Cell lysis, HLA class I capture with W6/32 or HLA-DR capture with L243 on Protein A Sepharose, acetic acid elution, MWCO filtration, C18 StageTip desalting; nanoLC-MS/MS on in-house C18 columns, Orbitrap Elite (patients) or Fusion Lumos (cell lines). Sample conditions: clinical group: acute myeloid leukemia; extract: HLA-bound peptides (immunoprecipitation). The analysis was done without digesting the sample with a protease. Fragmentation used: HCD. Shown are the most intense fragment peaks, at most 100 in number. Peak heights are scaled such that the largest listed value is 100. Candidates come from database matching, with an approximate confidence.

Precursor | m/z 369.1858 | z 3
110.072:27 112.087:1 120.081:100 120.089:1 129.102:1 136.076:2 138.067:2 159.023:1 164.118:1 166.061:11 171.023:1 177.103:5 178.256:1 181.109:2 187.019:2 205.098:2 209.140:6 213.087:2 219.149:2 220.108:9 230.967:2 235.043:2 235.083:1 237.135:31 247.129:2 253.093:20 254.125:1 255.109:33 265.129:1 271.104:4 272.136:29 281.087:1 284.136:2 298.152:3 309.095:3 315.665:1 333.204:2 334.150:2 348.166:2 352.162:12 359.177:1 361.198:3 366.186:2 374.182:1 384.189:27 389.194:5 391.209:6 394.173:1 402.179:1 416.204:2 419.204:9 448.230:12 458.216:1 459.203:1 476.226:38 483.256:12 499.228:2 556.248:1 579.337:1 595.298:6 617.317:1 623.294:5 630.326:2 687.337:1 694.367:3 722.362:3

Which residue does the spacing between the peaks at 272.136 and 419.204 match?
Here the gap is 147.068, a match for phenylalanine (F) with its residue mass of 147.068.

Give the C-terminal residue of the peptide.
It is leucine or isoleucine (L/I).

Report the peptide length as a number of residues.
The peptide is 9 residues long.

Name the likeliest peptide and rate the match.
DRFGFVHDL [almost certain, 99%]

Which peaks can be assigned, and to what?
110.072 immonium H, 112.087 immonium R-NH3, 120.081 immonium F, 177.103 FG-CO internal, 205.098 FG internal, 209.140 VH-CO internal, 237.135 VH internal, 247.129 y2, 253.093 HD internal, 254.125 b2-H2O, 255.109 b2-NH3, 272.136 b2, 315.665 y5^2, 352.162 VHD internal, 361.198 RFG internal, 384.189 y3, 391.209 a3, 402.179 b3-NH3, 419.204 b3, 448.230 a4, 458.216 b4-H2O, 459.203 b4-NH3, 476.226 b4, 483.256 y4, 499.228 FVHD internal, 595.298 a5, 623.294 b5, 630.326 y5, 694.367 a6, 722.362 b6

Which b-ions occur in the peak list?
b2, b3, b4, b5 and b6.

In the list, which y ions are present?
y2, y3, y4 and y5.

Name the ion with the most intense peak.
The m/z 120.081 peak is immonium F, meaning the immonium ion of phenylalanine.

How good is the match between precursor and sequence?
Referenced to the computed m/z of 369.1857, the error is +0.3 ppm.